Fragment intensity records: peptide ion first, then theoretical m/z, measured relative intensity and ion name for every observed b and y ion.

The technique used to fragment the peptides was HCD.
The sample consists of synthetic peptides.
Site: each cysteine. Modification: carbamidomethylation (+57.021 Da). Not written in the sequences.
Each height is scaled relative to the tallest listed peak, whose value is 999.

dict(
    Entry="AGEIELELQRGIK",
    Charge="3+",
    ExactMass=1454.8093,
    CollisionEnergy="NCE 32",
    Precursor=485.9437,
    x=np.array([129.066, 147.113, 258.108, 260.197, 317.218, 357.735, 371.193, 422.256, 473.319, 478.798, 543.319, 599.861, 601.378, 664.383, 692.893, 714.462, 843.505, 956.589, 1085.631, 1198.715]),
    abundance=np.array([525, 346, 508, 79, 87, 132, 51, 225, 168, 656, 999, 960, 271, 295, 900, 571, 631, 516, 304, 17]),
    label=["b2", "y1", "b3", "y2", "y3", "y6++", "b4", "y7++", "y4", "y8++", "y9++", "y10++", "y5", "y11++", "y12++", "y6", "y7", "y8", "y9", "y10"]
)

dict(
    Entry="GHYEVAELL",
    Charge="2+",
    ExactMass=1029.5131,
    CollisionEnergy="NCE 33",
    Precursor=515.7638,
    x=np.array([132.102, 195.088, 245.186, 329.153, 358.151, 393.674, 487.194, 586.262, 657.299, 786.342, 899.426]),
    abundance=np.array([542, 245, 360, 26, 285, 11, 490, 493, 671, 999, 144]),
    label=["y1", "b2", "y2", "b6++", "b3", "b7++", "b4", "b5", "b6", "b7", "b8"]
)

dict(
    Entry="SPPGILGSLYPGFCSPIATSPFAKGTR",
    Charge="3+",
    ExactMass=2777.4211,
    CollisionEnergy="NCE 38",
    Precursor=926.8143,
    x=np.array([175.119, 185.092, 276.167, 282.145, 333.188, 339.166, 388.724, 432.240, 452.250, 461.283, 482.764, 518.283, 532.320, 565.334, 622.356, 623.351, 666.867, 679.389, 709.388, 776.441, 820.417, 822.472, 848.927, 863.473, 897.454, 964.521, 978.985, 985.535, 1035.558, 1139.609, 1148.642, 1245.695, 1286.678, 1332.727, 1492.758, 1639.826, 1696.848, 1793.900, 1956.964]),
    abundance=np.array([207, 686, 58, 117, 282, 368, 180, 67, 387, 229, 17, 86, 181, 192, 156, 173, 34, 105, 78, 833, 22, 182, 23, 502, 204, 690, 58, 315, 815, 69, 269, 999, 34, 348, 181, 29, 73, 336, 31]),
    label=["y1", "b2", "y2", "b3", "y3", "b4", "y7++", "y8++", "b5", "y4", "y9++", "y10++", "y5", "b6", "b7", "y12++", "y13++", "y6", "b8", "y7", "y15++", "b9", "y16++", "y8", "y17++", "y9", "y18++", "b10", "y10", "b12", "y11", "y12", "b13", "y13", "y14", "y15", "y16", "y17", "y18"]
)

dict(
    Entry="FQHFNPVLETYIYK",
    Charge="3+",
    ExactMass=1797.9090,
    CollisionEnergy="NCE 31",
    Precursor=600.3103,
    x=np.array([147.113, 276.134, 310.176, 337.656, 386.182, 413.193, 423.260, 435.716, 492.259, 560.262, 563.313, 586.324, 620.335, 674.305, 687.371, 771.357, 816.414, 870.426, 929.498, 983.510, 1028.566, 1112.552, 1125.619]),
    abundance=np.array([112, 13, 223, 189, 710, 172, 101, 73, 34, 60, 48, 86, 69, 834, 219, 56, 370, 120, 999, 16, 32, 12, 11]),
    label=["y1", "b2", "y2", "b5++", "b6++", "b3", "y3", "b7++", "b8++", "b4", "y9++", "y4", "y10++", "b5", "y5", "b6", "y6", "b7", "y7", "b8", "y8", "b9", "y9"]
)

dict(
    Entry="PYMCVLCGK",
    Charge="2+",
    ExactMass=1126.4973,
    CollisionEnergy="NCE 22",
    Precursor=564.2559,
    x=np.array([147.113, 204.134, 261.123, 364.165, 392.164, 434.198, 477.249, 515.730, 552.195, 576.317, 651.263, 736.348, 764.347, 867.389, 924.378, 1030.452]),
    abundance=np.array([58, 90, 924, 142, 156, 18, 154, 70, 63, 104, 59, 376, 76, 999, 26, 350]),
    label=["y1", "y2", "b2", "y3", "b3", "y7++", "y4", "y8++", "b4", "y5", "b5", "y6", "b6", "y7", "b7", "y8"]
)